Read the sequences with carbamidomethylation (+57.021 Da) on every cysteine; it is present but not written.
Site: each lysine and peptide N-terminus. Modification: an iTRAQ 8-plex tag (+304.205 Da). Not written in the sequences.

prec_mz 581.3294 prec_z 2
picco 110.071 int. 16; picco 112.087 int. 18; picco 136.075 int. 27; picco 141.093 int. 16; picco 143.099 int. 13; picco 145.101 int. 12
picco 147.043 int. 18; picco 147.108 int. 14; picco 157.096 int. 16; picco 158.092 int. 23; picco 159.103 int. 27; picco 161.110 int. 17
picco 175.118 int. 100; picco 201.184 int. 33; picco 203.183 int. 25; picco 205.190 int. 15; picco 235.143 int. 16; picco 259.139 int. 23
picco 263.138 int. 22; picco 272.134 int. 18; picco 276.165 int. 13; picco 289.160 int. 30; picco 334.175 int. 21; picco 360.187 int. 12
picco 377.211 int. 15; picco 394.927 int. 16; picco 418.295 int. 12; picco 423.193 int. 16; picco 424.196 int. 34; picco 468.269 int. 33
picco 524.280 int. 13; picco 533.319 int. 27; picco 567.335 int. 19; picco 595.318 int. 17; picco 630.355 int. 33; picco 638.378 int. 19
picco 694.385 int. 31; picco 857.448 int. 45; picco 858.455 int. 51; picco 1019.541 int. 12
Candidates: {"YVAFTTR": "99%"}
Modified residues: only the fixed ones
Chemical formula: C47[13C]7H84N13[15N]O14
Monoisotopic mass: 1160.6497 Da
Precursor error: -4.7 ppm
Explained intensity: 42%
Residues the ladder does not order: none
Assigned peaks:
y1	175.118
b1	468.269
y6	694.385
y5-H2O^2	289.160
Imm-Y	136.075
y1-NH3	158.092
y2-NH3	259.139
b3	638.378
b2	567.335
Imm-R-NH3	112.087
y5	595.318
y3	377.211
y4	524.280
y2	276.165
y3-NH3	360.187

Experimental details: The sample derives from Phaeodactylum tricornutum. Mass spectrometer used: LTQ Orbitrap Velos.